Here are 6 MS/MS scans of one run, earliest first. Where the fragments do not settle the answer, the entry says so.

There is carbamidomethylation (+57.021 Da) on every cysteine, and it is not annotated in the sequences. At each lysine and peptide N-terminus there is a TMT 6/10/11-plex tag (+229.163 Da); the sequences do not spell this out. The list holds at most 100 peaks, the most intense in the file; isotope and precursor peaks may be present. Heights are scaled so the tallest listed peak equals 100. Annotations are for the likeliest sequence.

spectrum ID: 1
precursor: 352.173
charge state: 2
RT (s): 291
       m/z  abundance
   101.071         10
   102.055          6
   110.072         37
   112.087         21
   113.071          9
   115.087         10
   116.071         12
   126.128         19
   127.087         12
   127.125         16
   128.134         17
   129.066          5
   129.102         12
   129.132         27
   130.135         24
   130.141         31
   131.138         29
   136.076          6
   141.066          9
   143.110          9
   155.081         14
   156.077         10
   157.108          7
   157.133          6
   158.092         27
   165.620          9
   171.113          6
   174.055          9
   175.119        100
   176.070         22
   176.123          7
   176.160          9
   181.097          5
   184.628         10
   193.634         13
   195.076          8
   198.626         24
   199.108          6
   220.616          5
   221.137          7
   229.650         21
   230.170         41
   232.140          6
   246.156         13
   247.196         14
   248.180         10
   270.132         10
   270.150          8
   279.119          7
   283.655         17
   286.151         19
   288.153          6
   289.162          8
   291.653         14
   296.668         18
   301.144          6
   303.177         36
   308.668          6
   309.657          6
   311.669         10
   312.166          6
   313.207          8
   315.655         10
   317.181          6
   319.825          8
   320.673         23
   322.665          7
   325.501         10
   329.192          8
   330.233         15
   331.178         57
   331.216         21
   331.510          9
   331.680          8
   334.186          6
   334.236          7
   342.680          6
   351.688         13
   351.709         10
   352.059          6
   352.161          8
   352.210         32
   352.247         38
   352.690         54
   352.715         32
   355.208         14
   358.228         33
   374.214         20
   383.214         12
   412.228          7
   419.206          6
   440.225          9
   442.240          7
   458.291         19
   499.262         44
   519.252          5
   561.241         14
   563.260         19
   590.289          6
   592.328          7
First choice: unassigned
Measured neutral mass: 702.331 Da

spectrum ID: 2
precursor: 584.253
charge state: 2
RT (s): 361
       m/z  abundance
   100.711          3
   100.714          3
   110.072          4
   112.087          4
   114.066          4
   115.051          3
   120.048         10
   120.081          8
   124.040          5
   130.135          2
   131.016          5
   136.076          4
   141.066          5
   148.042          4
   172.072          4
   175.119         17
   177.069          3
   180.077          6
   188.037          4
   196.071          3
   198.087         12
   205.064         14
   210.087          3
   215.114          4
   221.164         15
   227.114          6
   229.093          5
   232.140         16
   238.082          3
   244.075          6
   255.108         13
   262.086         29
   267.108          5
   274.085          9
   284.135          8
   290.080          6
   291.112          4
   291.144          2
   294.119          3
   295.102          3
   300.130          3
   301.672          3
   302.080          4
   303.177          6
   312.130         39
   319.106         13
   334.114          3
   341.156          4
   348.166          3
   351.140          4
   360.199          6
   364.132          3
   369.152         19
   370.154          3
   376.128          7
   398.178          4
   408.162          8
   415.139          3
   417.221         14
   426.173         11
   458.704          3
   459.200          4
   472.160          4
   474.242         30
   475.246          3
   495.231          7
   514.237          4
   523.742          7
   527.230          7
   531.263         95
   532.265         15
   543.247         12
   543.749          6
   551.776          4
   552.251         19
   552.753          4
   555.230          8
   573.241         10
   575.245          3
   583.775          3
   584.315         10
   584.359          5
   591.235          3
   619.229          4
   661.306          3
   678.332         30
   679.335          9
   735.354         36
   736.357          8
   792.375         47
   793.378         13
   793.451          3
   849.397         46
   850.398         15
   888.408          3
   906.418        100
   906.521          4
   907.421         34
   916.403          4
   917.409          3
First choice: unidentified
Measured neutral mass: 1166.491 Da

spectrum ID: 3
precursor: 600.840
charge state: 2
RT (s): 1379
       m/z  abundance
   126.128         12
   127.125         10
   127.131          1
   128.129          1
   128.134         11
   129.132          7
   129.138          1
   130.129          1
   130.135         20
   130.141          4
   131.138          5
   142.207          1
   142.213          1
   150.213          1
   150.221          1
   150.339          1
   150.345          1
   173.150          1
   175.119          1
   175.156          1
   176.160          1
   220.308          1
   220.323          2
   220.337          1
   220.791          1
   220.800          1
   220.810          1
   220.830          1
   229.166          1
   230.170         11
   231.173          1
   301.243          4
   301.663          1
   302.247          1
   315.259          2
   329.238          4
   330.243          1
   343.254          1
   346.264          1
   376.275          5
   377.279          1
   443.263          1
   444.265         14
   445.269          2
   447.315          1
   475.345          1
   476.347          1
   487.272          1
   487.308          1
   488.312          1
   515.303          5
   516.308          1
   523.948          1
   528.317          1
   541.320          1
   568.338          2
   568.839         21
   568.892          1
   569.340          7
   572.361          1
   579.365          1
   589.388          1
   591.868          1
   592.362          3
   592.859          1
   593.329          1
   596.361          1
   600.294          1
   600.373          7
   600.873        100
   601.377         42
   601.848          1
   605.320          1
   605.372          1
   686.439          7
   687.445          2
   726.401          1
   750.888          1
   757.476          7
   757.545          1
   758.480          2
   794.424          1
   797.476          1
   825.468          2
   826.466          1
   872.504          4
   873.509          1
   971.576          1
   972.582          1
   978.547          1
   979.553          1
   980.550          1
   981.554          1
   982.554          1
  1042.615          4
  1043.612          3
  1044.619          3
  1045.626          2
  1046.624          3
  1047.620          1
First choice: not identified
Measured neutral mass: 1199.665 Da
A peptide near this m/z would explain some peaks: VDAPNVK/2 at m/z 600.87, with y1 = 376.275; b2 = 444.265; y2 = 475.345; b3 = 515.303; y3 = 589.388; y4 = 686.439; b5 = 726.401; y5 = 757.476; b6 = 825.468; y6 = 872.504

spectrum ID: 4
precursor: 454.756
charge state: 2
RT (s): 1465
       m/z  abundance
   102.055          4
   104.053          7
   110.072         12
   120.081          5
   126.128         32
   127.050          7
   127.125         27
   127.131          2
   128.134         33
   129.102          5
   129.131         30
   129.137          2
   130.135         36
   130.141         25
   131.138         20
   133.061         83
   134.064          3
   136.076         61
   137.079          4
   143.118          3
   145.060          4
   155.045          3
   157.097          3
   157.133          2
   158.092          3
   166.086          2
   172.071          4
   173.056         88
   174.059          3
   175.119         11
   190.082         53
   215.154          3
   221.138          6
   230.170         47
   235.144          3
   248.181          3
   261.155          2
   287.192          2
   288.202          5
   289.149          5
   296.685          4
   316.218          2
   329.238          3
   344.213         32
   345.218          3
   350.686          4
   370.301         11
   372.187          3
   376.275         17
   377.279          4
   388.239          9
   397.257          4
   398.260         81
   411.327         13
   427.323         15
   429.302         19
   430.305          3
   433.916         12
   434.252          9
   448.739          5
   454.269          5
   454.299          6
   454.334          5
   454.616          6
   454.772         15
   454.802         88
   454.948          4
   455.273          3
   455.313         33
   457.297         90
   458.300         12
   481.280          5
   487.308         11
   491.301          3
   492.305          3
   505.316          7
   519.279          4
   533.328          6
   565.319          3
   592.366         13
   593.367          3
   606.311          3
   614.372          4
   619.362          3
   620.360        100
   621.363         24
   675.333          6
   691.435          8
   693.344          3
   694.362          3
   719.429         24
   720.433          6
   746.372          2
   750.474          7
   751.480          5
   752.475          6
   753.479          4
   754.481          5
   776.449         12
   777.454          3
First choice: not identified
Measured neutral mass: 907.497 Da

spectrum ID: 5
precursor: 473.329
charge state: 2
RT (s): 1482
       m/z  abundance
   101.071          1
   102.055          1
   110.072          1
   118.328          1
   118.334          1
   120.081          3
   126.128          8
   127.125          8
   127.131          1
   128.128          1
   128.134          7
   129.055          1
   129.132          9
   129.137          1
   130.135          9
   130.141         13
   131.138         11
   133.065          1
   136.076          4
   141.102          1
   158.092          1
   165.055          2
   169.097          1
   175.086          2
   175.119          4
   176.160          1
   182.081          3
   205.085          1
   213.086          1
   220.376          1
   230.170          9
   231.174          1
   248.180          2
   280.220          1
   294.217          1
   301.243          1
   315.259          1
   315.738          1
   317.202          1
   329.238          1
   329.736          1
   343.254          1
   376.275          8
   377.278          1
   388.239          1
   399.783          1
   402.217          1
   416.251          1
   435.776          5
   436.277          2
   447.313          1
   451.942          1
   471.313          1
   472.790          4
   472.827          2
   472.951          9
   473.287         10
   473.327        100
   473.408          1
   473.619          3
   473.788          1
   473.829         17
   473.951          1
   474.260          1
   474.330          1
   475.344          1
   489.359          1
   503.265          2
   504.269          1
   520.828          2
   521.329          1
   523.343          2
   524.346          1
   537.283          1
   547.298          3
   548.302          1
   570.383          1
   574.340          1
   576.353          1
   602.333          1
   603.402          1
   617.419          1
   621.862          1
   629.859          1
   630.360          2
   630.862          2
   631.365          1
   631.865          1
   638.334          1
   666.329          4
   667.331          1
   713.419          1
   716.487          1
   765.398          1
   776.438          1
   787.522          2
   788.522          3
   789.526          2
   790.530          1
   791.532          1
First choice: none found
Measured neutral mass: 944.643 Da

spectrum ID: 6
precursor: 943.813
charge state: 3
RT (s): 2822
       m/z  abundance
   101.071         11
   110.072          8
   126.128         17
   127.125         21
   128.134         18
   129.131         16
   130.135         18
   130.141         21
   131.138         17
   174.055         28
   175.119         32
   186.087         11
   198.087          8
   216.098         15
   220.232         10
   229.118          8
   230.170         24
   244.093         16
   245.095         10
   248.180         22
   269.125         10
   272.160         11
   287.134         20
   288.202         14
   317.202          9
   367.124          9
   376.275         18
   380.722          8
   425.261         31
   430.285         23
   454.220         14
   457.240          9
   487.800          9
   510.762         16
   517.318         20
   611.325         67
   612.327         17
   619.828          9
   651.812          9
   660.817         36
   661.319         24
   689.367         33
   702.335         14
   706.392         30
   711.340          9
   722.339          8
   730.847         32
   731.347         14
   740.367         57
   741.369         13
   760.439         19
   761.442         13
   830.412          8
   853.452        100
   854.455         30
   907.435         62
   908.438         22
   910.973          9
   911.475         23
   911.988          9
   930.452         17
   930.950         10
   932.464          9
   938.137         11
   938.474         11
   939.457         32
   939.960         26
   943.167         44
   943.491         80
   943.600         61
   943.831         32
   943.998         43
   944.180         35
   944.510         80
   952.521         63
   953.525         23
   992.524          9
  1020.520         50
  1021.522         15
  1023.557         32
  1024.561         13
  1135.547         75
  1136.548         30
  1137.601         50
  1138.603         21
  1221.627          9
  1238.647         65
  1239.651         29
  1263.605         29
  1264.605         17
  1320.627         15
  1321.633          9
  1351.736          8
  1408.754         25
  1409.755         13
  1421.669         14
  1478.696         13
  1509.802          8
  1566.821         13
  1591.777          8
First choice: no peptide assigned
Measured neutral mass: 2828.417 Da

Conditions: Source species: Oceanidesulfovibrio marinus. A sulfate-reducing bacterium isolated from deep-sea cold seep sediment was grown in sulfate-reducing medium with different added sulfur sources (sulfate, thiosulfate, sulfite, sulfide) or incubated in situ at a cold seep versus the laboratory, and its proteome was compared by TMT-labelled quantitative proteomics. The runs are high-pH reverse-phase fractions of a pooled TMT-labelled peptide mixture. Conditions of this sample: run type: fraction series; strain: CS1; material: cells. The protease here was trypsin. Precursors were fragmented using HCD; instrument: Q Exactive Plus.